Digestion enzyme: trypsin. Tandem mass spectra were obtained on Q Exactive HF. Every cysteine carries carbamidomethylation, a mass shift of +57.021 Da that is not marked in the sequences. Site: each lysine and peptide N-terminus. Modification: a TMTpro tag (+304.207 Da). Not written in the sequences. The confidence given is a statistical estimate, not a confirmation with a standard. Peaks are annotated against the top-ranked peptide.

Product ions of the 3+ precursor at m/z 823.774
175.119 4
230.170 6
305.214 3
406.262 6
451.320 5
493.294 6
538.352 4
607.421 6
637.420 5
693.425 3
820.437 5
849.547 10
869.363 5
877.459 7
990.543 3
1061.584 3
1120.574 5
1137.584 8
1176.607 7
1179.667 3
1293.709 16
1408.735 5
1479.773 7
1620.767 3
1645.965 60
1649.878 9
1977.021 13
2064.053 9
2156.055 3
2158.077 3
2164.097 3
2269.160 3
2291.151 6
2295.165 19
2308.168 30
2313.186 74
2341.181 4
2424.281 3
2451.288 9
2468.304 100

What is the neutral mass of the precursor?
2468.300 Da; that is (m/z − 1.00728) times 3.

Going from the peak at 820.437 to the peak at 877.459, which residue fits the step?
The gap is 57.022, which matches glycine (G), residue mass 57.021.

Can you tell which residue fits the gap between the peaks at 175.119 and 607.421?
A difference of 432.302 is observed; it matches lysine (K) with a TMTpro tag, residue mass 432.302.

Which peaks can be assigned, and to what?
- y1, 175.119
- y2, 607.421
- y4, 849.547
- y7, 1179.667
- y8, 1293.709
- y9, 1408.735
- y10, 1479.773
- y12, 1649.878
- y15, 1977.021
- y16, 2064.053
- b1, 406.262
- b2, 493.294
- b5, 820.437
- b6, 877.459
- b7, 990.543
- b8, 1061.584
- b9, 1176.607
- b13, 1620.767
- intact tag, 305.214

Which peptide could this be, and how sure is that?
TSPTEGLADNTNDLEKR (0.99)